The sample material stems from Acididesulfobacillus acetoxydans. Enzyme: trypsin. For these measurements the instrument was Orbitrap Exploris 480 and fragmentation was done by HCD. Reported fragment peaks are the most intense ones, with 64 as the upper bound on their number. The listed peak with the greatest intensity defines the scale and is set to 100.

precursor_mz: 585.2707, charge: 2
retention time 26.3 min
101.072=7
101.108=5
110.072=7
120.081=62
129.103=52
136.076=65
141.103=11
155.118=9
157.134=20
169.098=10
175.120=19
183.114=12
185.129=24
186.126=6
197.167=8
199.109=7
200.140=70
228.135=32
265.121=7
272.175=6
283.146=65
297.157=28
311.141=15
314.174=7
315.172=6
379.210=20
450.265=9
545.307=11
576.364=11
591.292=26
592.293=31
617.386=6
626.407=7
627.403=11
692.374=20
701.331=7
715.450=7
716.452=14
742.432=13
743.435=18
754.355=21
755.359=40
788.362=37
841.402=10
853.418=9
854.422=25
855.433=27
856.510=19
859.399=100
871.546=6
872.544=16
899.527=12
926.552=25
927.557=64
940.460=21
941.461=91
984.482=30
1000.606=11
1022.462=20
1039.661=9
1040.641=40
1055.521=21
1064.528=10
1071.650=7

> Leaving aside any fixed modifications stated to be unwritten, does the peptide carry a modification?
No modification to report.

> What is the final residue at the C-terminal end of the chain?
That is arginine (R).

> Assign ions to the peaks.
175.120: y1 | 701.331: y5 | 788.362: y6 | 859.399: y7 | 1022.462: y8 | 311.141: b2 | 283.146: a2 | 120.081: Imm-F | 136.076: Imm-Y

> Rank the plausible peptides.
FYASDYFTR 99%
Probable co-eluting peptide: IAEYFEQLR [z=2] - 185.129: b2 | 314.174: b3 | 545.307: y4 | 692.374: y5 | 984.482: y7 | 1055.521: y8